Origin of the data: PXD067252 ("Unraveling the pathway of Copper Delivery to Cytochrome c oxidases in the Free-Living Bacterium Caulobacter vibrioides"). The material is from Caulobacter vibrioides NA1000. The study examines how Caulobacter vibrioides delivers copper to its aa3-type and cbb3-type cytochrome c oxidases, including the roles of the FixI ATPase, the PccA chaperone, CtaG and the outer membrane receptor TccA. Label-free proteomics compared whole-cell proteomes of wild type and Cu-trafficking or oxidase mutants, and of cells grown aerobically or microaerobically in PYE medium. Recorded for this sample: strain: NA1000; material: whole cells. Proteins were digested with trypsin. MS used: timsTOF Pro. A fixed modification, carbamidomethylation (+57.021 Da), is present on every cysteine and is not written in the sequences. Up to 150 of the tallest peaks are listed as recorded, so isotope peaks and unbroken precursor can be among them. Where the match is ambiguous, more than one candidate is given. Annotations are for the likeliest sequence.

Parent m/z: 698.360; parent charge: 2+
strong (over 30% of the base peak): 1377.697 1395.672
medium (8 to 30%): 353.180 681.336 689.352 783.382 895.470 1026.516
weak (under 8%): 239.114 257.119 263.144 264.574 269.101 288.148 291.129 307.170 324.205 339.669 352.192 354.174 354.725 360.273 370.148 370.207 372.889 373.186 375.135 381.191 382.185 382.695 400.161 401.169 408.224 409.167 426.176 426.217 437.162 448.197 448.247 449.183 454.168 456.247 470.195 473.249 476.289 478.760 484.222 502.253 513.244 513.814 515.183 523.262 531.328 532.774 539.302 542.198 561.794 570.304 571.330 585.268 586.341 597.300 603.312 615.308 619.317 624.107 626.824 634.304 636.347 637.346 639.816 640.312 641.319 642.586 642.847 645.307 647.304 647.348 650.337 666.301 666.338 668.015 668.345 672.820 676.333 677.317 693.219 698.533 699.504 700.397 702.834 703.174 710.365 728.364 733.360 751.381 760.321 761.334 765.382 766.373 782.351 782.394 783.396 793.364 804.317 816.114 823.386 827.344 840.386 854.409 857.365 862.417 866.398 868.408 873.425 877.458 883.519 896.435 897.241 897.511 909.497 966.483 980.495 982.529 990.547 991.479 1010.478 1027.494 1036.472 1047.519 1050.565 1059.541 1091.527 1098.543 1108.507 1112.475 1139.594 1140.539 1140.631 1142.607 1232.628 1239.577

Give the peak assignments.
426.217: y(3), 539.302: y(4), 668.345: y(5), 782.394: y(6), 895.470: y(7), 448.247: y(7)++, 1026.516: y(8), 1139.594: y(9), 570.304: y(9)++, 257.119: b(2), 370.207: b(3), 728.364: b(6), 650.337: y(5)-H2O, 382.695: y(6)-H2O++, 877.458: y(7)-H2O, 561.794: y(9)-NH3++, 239.114: b(2)-H2O, 352.192: b(3)-H2O, 353.180: b(3)-NH3, 484.222: b(4)-NH3, 597.300: b(5)-NH3, 710.365: b(6)-H2O, 840.386: b(7)-NH3, 689.352: precursor-H2O++, 373.186: int(QLM), 783.396: y(6) 13C

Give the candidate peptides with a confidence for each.
QQLMINELNHR
Est. probability: 99%
Competing matches: none
Another precursor seems to contribute: MRELDDLYQGR/2 at m/z 698.34, with 288.148: b(2), 523.262: y(4), 636.347: y(5), 760.321: b(6), 866.398: y(7), 1036.472: b(8)